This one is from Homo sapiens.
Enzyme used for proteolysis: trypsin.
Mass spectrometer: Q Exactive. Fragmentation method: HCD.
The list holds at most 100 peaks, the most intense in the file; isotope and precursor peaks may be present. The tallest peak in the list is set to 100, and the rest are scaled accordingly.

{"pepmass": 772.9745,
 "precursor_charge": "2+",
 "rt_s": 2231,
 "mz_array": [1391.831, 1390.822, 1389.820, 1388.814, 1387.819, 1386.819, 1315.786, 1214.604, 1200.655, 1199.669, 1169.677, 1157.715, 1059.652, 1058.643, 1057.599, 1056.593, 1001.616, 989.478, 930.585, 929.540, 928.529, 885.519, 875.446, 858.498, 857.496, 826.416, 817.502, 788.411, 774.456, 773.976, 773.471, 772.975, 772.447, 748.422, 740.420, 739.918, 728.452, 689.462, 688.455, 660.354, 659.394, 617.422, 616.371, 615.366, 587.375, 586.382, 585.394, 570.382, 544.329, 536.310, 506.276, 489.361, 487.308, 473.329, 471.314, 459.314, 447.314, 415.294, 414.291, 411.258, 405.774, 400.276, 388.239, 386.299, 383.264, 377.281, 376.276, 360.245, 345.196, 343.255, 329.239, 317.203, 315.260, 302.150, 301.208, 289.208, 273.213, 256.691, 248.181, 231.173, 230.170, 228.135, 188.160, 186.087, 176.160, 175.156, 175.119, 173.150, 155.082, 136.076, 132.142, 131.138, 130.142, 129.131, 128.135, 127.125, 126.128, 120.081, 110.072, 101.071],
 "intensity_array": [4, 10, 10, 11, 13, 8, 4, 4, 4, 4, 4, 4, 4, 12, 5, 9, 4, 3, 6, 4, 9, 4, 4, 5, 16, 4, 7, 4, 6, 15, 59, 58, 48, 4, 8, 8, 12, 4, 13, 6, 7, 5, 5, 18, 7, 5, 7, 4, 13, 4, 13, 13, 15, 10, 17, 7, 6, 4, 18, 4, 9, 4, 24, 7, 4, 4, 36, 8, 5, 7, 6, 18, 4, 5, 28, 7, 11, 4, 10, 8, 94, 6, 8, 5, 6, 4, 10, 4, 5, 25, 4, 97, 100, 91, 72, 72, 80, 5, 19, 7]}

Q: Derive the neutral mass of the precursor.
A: 1543.934 Da [(m/z − 1.00728) × 2].

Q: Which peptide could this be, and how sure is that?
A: (tmt)-SAVGALEAQLK(tmt), probability 0.99

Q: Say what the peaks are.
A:
m/z 101.071: imm Q
m/z 126.128: tag reporter
m/z 127.125: tag reporter
m/z 128.135: tag reporter
m/z 129.131: tag reporter
m/z 130.142: tag reporter
m/z 131.138: tag reporter
m/z 132.142: tag reporter M+1
m/z 228.135: int(AVG)
m/z 230.170: tag ion
m/z 231.173: tag ion M+1
m/z 289.208: a1
m/z 317.203: b1
m/z 360.245: a2
m/z 376.276: y1
m/z 377.281: y1 M+1
m/z 388.239: b2
m/z 459.314: a3
m/z 487.308: b3
m/z 489.361: y2
m/z 544.329: b4
m/z 587.375: a5
m/z 615.366: b5
m/z 616.371: b5 M+1
m/z 617.422: y3
m/z 688.455: y4
m/z 689.462: y4 M+1
m/z 728.452: b6
m/z 772.975: prec 2+
m/z 773.471: prec 2+ M+1
m/z 773.976: prec 2+ M+2
m/z 817.502: y5
m/z 857.496: b7
m/z 858.498: b7 M+1
m/z 928.529: b8
m/z 929.540: b8 M+1
m/z 930.585: y6
m/z 1001.616: y7
m/z 1056.593: b9
m/z 1057.599: b9 M+1
m/z 1058.643: y8
m/z 1059.652: y8 M+1
m/z 1157.715: y9
m/z 1169.677: b10

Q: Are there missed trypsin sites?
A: It has none.

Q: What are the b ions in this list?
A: b1, b2, b3, b4, b5, b6, b7, b8, b9 and b10.